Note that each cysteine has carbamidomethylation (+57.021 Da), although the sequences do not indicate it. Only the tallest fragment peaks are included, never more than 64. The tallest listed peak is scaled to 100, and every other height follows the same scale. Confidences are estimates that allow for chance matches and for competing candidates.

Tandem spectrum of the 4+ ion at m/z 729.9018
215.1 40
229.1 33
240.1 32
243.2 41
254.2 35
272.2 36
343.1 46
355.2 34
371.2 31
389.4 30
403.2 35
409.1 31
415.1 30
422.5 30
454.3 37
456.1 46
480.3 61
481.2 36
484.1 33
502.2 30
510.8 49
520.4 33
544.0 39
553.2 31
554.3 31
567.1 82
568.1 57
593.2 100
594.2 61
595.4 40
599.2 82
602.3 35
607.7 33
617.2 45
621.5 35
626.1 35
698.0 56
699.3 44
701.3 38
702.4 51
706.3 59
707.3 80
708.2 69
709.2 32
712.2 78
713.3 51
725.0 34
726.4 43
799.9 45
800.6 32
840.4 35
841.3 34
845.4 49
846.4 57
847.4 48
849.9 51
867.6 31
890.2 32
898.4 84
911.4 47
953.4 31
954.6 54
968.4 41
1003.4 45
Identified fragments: 602.3 (y5) | 701.3 (y6 +V) | 726.4 (y13^2+) | 799.9 (y14^2+ +F) | 409.1 (b4) | 480.3 (b5 +A) | 593.2 (b6 +L) | 706.3 (b7 +I) | 502.2 (b10-18^2+ or b10-17^2+)
Ranked matches:
1. HGTIALIEQGTPVFALATQEHVNLSIR selected as M+1 (tentative, 60%)
2. HGTIALIEEGTPVFALATQEHVNLSIR (speculative, 25%)

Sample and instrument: The biological material was derived from Bacillus subtilis subsp. subtilis NCIB 3610 = ATCC 6051 = DSM 10. Sample details: strain: NCIB 3610; material: pellicle biofilm cells; time: 32 h. The enzyme used for digestion was trypsin. Peptide fragmentation: HCD. Expect fragment mass errors of up to 0.5 m/z.